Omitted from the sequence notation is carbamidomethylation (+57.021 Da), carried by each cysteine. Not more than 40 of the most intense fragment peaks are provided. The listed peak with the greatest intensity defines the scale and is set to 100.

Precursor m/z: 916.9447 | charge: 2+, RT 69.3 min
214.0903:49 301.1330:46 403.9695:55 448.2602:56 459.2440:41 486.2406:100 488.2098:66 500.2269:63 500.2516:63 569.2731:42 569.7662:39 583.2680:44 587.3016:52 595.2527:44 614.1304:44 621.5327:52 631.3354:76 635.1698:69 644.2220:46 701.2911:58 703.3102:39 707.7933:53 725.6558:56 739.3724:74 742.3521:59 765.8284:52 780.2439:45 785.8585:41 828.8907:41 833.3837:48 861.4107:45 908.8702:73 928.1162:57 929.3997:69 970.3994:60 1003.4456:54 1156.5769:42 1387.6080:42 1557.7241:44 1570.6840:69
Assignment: EIGWTDVGGWTGQGGSIL, toss-up, 60% or other, toss-up, 40%
Identified fragments:
214.0903 49 ?
301.1330 46 ?
403.9695 55 ?
448.2602 56 ?
459.2440 41 ?
486.2406 100 b4+
488.2098 66 ?
500.2269 63 ?
500.2516 63 ?
569.2731 42 b5-H2O+
569.7662 39 ?
583.2680 44 ?
587.3016 52 ?
595.2527 44 ?
614.1304 44 ?
621.5327 52 ?
631.3354 76 y7+
635.1698 69 ?
644.2220 46 ?
701.2911 58 ?
703.3102 39 ?
707.7933 53 ?
725.6558 56 ?
739.3724 74 ?
742.3521 59 ?
765.8284 52 ?
780.2439 45 ?
785.8585 41 ?
828.8907 41 ?
833.3837 48 ?
861.4107 45 ?
908.8702 73 ?
928.1162 57 ?
929.3997 69 ?
970.3994 60 ?
1003.4456 54 ?
1156.5769 42 ?
1387.6080 42 b13+
1557.7241 44 ?
1570.6840 69 b16-H2O+

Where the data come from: This one is from Homo sapiens. Recorded for this sample: strain: FreeStyle 293-F; material: cells; treatment: glucagon (1-29); dose: 1 µM; time: 10 min. enzyme=trypsin.